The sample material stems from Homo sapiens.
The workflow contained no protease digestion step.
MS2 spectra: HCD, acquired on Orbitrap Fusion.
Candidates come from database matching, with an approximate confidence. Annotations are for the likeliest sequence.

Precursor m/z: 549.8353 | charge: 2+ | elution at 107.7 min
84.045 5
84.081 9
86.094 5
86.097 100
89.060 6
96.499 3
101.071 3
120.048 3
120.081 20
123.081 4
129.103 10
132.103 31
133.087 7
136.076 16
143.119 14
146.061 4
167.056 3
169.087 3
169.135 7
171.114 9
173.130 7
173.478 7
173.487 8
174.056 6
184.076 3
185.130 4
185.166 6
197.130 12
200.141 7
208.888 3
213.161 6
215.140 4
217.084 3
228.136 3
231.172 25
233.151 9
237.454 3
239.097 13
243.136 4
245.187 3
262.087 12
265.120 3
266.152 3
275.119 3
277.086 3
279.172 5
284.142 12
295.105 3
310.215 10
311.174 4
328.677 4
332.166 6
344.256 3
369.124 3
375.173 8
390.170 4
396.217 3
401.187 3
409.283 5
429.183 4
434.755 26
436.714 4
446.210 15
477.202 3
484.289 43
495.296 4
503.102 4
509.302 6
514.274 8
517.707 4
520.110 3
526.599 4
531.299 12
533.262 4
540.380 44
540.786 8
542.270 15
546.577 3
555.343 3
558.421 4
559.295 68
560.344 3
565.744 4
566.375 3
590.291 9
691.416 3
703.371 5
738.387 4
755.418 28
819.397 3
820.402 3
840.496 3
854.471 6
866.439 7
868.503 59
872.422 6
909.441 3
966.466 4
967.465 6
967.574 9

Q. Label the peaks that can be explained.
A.
86.097 → imm. L/I
559.295 → b5+
868.503 → b8+
540.380 → y5+
132.103 → y1+
755.418 → b7+
231.172 → y2+
446.210 → b4+
542.270 → b5-NH3+
262.087 → int. M[Oxidation]N
197.130 → int. PV
531.299 → a5+
310.215 → int. IPV
967.574 → b9+
375.173 → int. LM[Oxidation]N
169.135 → int. PV-CO
200.141 → int. NI-CO
332.166 → b3+
213.161 → y2-H2O+
409.283 → int. PVLV
429.183 → b4-NH3+
495.296 → b5-CH4SO+
185.130 → b2+
738.387 → b7-NH3+
691.416 → b7-CH4SO+
228.136 → int. NI
344.256 → y3+

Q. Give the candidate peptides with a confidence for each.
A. ALM[Oxidation]NIPVLVL (0.99)
Probably co-isolated: SLM[Oxidation]EILYTL [z=2] - y2+ 233.151, y3+ 396.217, b4+ 477.202, y4+ 509.302, b5+ 590.291, b6+ 703.371, b7+ 866.439